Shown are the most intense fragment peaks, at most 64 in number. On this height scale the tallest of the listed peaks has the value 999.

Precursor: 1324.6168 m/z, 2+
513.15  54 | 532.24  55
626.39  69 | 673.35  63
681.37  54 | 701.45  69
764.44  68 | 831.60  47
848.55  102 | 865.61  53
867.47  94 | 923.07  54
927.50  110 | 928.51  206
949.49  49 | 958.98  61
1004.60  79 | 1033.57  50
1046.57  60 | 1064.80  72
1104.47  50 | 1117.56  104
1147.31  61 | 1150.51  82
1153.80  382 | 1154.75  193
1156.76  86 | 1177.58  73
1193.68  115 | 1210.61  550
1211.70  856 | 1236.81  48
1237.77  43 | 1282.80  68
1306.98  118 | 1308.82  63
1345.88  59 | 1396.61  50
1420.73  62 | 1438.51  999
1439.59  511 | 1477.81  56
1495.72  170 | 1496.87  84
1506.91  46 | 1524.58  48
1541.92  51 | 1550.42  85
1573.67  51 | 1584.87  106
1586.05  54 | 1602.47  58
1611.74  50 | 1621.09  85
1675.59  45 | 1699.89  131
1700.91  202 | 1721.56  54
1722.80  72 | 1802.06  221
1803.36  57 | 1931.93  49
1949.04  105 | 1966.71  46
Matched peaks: y(7) 927.50, y(9) +PE 1153.80, y(10) +G 1210.61, y(13) +FNL 1584.87, y(14) +D 1699.89, b(7) 848.55, b(8) +T 949.49, b(10) +DF 1211.70, b(12) +NL 1438.51, b(13) +G 1495.72, b(4)-H2O 513.15, b(5)-H2O 626.39, b(9)-H2O 1046.57, b(13)-H2O 1477.81, a(6) 673.35, b(10)-H2O or y(10)-NH3 1193.68, y(9) isotope 1154.75, b(12) isotope 1439.59, b(13) isotope 1496.87, y(13) isotope 1586.05
Proposed peptide: [+26.0157]-EMEDLGFTDFNLGPEPEFFLFK
P(correct): 35%
Alternatives: something unlisted - 65%

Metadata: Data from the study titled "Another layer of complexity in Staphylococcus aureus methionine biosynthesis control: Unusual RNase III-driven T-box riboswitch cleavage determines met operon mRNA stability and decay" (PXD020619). This one is from Staphylococcus aureus subsp. aureus str. Newman. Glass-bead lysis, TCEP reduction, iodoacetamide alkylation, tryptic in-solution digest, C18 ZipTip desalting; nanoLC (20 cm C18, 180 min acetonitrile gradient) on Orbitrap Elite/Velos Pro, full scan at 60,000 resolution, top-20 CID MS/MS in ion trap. Recorded for this sample: strain: Newman; material: cells; medium: chemically defined medium without methionine; treatment: methionine addition after methionine deprivation; dose: 10 mM methionine. Proteins were proteolysed with trypsin. Fragment tolerance: 0.5 m/z.